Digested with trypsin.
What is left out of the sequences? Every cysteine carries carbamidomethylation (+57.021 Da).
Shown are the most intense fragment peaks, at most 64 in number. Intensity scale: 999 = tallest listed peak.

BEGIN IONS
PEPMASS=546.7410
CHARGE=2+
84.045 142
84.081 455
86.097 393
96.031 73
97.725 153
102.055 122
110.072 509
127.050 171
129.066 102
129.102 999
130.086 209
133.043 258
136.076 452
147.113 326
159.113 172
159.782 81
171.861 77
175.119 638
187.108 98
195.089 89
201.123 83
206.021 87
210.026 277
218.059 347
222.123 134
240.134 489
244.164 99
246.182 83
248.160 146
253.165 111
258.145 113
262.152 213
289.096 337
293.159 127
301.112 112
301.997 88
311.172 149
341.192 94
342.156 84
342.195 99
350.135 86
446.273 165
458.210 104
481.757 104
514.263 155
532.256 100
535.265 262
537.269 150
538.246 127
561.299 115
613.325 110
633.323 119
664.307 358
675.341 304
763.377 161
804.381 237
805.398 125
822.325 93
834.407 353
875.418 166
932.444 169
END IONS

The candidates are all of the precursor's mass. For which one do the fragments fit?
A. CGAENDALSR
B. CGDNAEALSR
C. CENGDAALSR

Option A, CGAENDALSR.

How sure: high, 99%
Ions assigned:
y1 175.119
y2 262.152
y4 446.273
y5 561.299
y6 675.341
y7 804.381
y8 875.418
y9 932.444
b2 218.059
b3 289.096
y9-NH3++ 458.210
a1 133.043
int NDA 301.112
immonium E-H2O 84.045
immonium L/I 86.097
immonium E 102.055